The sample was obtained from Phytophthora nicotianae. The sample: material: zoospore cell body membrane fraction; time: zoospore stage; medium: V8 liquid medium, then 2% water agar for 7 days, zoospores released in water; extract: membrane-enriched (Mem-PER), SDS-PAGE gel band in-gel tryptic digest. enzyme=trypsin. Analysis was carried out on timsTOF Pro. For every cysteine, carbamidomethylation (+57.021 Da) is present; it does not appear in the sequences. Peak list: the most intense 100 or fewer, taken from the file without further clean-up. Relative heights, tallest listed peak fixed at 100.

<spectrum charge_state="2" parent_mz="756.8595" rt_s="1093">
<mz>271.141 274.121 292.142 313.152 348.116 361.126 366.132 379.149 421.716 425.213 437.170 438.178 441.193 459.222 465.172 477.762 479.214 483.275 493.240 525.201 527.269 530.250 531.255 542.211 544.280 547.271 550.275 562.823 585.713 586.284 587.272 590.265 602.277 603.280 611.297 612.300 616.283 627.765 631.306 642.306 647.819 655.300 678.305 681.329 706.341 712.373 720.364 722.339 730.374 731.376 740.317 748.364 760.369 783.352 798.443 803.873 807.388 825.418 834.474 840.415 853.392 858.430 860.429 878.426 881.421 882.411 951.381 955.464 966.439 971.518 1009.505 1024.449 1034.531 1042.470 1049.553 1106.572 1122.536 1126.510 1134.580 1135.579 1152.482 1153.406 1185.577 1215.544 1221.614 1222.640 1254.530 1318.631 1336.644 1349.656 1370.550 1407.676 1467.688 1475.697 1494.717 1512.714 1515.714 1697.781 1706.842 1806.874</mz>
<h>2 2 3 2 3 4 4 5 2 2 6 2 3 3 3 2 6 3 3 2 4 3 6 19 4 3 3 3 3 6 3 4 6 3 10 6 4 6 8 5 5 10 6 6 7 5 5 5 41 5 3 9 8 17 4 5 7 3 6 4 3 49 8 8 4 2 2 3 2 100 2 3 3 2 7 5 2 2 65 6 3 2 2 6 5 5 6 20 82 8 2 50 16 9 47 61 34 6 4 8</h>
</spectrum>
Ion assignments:
m/z 379.15: y4
m/z 542.21: y5
m/z 655.30: y6
m/z 783.35: y7
m/z 882.41: y8
m/z 459.22: b5
m/z 530.25: b6
m/z 631.31: b7
m/z 730.37: b8
m/z 858.43: b9
m/z 971.52: b10
m/z 1134.58: b11
m/z 1221.61: b12
m/z 1336.64: b13
m/z 1407.68: b14
m/z 966.44: y9-NH3
m/z 712.37: b8-H2O
m/z 840.42: b9-H2O
m/z 1318.63: b13-H2O
m/z 1512.71: precursor
m/z 366.13: int(YSD)
m/z 437.17: int(YSDA)
m/z 479.21: int(LYSD)
m/z 731.38: b8 isotope
m/z 1135.58: b11 isotope
Ranked matches: {"KADGSATVQLYSDAS": 0.99}
Precursor mass error: -3.9 ppm
Intensity explained: 59%
Backbone bonds with an ion: 10 of 14
Species: Phytophthora nicotianae
Residues whose order the peaks leave open: K1-S5